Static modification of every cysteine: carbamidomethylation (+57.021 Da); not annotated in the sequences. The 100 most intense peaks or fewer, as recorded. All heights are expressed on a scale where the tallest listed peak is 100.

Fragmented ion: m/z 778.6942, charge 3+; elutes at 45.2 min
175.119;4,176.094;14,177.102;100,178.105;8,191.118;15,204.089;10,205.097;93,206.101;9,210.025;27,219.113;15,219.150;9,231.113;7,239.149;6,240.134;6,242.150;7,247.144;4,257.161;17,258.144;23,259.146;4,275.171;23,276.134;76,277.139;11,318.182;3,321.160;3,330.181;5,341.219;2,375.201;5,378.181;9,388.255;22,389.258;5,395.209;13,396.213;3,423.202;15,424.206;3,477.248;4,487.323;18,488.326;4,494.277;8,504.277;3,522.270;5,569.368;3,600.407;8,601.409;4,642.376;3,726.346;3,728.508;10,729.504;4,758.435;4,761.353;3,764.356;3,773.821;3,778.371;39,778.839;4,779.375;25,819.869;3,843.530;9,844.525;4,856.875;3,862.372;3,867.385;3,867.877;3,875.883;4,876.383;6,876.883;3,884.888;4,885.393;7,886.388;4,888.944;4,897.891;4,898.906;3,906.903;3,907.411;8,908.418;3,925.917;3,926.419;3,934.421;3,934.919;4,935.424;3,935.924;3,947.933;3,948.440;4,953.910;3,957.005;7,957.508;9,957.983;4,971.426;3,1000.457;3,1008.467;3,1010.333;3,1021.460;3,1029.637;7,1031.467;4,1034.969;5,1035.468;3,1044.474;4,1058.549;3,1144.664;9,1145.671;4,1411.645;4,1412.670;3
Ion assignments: y2+ at 275.17 | y3+ at 388.26 | y4+ at 487.32 | y5+ at 600.41 | y6+ at 728.51 | y7+ at 843.53 | y9+ at 1029.64 | y10+ at 1144.66 | y15++ at 906.90 | b2+ at 205.10 | b3+ at 276.13 | b4+ at 423.20 | b5+ at 522.27 | y2-H2O+ at 257.16 | y2-NH3+ at 258.14 | y15-H2O++ at 897.89 | a2+ at 177.10 | a4+ at 395.21 | a5+ at 494.28 | FA-CO internal at 191.12 | FA internal at 219.11 | FV-CO internal at 219.15 | IQ internal at 242.15 | FV internal at 247.14 | AFV internal at 318.18 | VIQ internal at 341.22 | a2+ isotope at 178.11 | b2+ isotope at 206.10 | y2-NH3+ isotope at 259.15 | b3+ isotope at 277.14 | y3+ isotope at 389.26 | a4+ isotope at 396.21 | b4+ isotope at 424.21 | y4+ isotope at 488.33 | y5+ isotope at 601.41 | y10+ isotope at 1145.67
ID: GFAFVTFDDHDSVDKIVIQK and an iron(III) ion in place of three protons (+52.911 Da), position not fixed by the fragments
How sure: probable
Measured neutral mass: 2333.061 Da

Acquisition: Source species: Homo sapiens. The proteins underwent trypsin digestion.